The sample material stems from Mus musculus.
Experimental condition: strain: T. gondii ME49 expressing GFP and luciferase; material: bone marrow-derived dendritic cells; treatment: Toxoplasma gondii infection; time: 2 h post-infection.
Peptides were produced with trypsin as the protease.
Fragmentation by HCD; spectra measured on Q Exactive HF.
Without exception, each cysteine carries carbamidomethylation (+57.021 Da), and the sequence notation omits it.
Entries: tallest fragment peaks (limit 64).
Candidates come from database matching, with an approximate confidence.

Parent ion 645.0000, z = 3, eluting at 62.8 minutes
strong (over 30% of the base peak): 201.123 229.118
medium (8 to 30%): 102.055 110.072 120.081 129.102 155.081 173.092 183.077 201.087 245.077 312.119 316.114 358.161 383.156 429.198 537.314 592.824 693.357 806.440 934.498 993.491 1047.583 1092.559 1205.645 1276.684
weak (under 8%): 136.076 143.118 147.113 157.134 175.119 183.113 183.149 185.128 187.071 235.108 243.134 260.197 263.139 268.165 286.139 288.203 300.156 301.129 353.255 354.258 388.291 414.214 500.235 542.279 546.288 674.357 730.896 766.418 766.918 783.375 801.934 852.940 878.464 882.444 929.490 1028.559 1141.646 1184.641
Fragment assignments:
147.113 → y1 +K
260.197 → y2 +L
388.291 → y3 +K
878.464 → y7
993.491 → y8 +D
1092.559 → y9 +V
1205.645 → y10 +L
1276.684 → y11 +A
852.940 → y15++
229.118 → b2 +DL
300.156 → b3 +A
129.102 → y1-H2O
929.490 → y8-CH4SO
1028.559 → y9-CH4SO
1141.646 → y10-CH4SO
201.123 → a2
316.114 → internal ADE
358.161 → internal DEL
429.198 → internal LADE
102.055 → imm E
Proposed sequence: DLADELALVDVM[Oxidation]EDKLK (99%)
Molecular formula: C83H141N19O31S
Error: +1.0 ppm
Share of listed intensity explained: 48%
Cleavages seen: 10 of 16
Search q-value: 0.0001
From protein: L-lactate dehydrogenase A chain (Ldha, P06151)
Protein's organism: Mus musculus
Precursor neutral mass: 1931.978 Da
Order not fixed by the main ion series: D1-L2, D4-L6, V11-D14
Probable second peptide in the scan: EAEAAIYHLQLFEELR (3+, m/z 644.67): y1 175.119, b2 201.087, y2 288.203, y4 546.288, y5 693.357, y6 806.440, y7 934.498, y8 1047.583, y9 1184.641